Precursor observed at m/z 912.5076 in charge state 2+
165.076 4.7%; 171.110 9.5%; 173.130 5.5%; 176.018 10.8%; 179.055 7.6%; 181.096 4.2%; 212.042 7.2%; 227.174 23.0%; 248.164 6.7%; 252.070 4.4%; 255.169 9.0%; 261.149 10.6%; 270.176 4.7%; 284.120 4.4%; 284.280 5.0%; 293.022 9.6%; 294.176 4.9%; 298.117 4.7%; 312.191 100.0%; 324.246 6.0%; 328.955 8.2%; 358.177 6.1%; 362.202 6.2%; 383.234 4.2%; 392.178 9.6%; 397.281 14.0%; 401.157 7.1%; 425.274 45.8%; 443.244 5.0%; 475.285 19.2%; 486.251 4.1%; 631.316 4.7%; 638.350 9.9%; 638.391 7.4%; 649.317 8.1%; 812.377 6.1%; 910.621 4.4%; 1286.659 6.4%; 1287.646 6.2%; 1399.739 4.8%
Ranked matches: {"[+42.0106]-LVGIITGVDYLYLTNK": "40%"}
Neutral mass: 1823.001 Da
Peak annotations: 312.191 (b3), 425.274 (b4), 227.174 (a2), 475.285 (y4), 397.281 (a4), 638.350 (y5), 392.178 (int. DYL), 171.110 (int. GI), 255.169 (b2), 1286.659 (y11), 362.202 (y3), 294.176 (b3-H2O), 1399.739 (y12)

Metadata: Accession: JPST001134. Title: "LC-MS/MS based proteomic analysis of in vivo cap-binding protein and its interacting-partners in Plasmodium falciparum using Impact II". This sample is of Plasmodium falciparum 3D7 origin. The study asks which Plasmodium falciparum proteins bind the mRNA 5′-cap in vivo, to test whether eIF4E, eIF4A and eIF4G form an eIF4F complex. Native parasite protein extract was bound to m7GTP agarose beads, eluted with m7GTP and analysed by LC-MS/MS, with non-methylated GTP beads as the control. Cleavage enzyme: trypsin. Instrument = impact II.